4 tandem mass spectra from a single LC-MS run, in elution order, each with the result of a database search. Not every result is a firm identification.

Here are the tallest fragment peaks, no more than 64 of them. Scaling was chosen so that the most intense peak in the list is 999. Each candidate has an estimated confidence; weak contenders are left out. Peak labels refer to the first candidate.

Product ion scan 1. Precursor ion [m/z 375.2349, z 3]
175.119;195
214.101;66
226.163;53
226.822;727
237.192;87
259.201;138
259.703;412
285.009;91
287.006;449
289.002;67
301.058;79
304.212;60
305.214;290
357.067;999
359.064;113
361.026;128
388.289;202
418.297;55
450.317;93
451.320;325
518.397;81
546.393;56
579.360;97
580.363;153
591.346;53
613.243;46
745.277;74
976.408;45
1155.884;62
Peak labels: no assignments
Candidate: no reliable match

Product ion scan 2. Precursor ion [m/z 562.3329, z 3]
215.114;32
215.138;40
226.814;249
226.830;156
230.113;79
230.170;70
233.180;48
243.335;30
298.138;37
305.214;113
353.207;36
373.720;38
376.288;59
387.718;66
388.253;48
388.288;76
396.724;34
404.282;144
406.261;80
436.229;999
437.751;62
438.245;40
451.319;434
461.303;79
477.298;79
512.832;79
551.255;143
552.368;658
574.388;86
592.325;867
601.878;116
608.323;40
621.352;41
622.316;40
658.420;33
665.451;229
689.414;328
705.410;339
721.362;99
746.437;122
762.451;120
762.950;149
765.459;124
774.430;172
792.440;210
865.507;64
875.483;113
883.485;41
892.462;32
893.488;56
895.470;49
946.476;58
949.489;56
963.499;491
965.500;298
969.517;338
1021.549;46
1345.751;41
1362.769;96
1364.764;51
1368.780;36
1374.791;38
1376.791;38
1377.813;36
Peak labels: no assignments
Candidate: unidentified

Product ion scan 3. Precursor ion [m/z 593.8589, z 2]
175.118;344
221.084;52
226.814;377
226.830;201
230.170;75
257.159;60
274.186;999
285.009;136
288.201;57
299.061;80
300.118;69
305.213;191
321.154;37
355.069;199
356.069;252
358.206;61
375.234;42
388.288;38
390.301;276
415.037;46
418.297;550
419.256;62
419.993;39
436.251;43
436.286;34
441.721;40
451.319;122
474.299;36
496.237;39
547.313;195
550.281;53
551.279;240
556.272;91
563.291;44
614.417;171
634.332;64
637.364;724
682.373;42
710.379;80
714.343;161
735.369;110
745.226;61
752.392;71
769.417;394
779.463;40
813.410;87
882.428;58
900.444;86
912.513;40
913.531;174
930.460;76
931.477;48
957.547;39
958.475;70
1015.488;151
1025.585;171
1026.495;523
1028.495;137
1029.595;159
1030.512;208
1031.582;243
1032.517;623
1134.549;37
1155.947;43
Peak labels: no assignments
Candidate: no peptide assigned

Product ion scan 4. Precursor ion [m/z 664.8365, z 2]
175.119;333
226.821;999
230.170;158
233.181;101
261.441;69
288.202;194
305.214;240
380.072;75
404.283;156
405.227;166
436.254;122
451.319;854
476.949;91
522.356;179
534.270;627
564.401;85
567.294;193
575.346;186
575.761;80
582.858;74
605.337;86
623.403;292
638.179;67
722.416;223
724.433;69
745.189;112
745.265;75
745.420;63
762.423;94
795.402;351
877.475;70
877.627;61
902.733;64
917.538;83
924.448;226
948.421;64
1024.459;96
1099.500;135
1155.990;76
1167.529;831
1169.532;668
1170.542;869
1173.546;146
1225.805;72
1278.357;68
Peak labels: 175.12 (y1 +R) | 405.23 (y3 +MV) | 534.27 (y4 +E) | 436.25 (b1 +(tmtpro)-M) | 567.29 (b2 +M) | 795.40 (b4 +LD) | 924.45 (b5 +E) | 305.21 (intact tag)
Candidate: (tmtpro)-MMLDEMVR
Reliability: leaning
Could also be: nothing close

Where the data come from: The sample is from Bdellovibrio bacteriovorus HD100. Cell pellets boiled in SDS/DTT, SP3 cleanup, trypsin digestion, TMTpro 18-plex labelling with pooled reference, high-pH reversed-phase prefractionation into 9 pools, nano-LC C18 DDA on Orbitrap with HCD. Sample conditions: strain: HD100 and K-12 MG1655; material: cell pellet; genotype: wild type; medium: Ca/HEPES buffer. The peptides come from proteins digested with trypsin. The instrument used was Orbitrap Fusion Lumos.